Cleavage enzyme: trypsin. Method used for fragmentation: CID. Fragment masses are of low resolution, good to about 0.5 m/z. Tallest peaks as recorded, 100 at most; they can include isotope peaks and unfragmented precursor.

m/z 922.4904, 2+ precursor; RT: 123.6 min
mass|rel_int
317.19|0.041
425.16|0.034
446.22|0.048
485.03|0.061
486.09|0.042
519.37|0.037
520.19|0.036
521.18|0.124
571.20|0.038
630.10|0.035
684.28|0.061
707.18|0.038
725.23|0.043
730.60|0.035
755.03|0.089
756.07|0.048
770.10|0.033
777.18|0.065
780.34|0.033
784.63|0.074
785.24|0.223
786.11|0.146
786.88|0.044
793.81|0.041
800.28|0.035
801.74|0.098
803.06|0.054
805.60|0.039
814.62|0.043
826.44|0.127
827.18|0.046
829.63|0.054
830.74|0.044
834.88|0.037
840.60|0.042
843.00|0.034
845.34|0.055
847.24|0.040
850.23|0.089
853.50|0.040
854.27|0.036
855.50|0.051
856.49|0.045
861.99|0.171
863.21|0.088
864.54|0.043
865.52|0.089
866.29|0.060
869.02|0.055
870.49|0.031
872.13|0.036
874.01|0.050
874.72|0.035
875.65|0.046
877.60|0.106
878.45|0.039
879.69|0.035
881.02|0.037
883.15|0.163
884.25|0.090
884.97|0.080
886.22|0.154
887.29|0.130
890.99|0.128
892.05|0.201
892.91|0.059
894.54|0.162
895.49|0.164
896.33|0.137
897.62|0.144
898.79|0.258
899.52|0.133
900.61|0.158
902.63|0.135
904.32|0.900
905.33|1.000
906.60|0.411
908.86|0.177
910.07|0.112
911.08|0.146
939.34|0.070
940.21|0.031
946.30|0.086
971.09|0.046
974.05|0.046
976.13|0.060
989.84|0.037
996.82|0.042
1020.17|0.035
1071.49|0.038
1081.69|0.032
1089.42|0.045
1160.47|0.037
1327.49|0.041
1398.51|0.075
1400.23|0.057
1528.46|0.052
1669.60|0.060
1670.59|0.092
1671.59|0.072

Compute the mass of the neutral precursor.
1842.966 Da, where the mass equals 2 times (m/z − 1.00728).

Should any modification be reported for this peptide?
Modified: yes (cyclisation to pyroglutamate on the N-terminus and oxidation on M11).

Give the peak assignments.
317.19 = y3+; 446.22 = y4+; 571.20 = b5+; 684.28 = b6+; 826.44 = b8+; 905.33 = y8+; 1071.49 = y10-H2O+; 1160.47 = y11+

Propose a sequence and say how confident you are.
- (-17.03)-QAQFLLAAIQM(+15.99)IAEAAR: very high

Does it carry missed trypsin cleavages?
The peptide contains none.

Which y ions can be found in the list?
y3, y4, y8 and y11.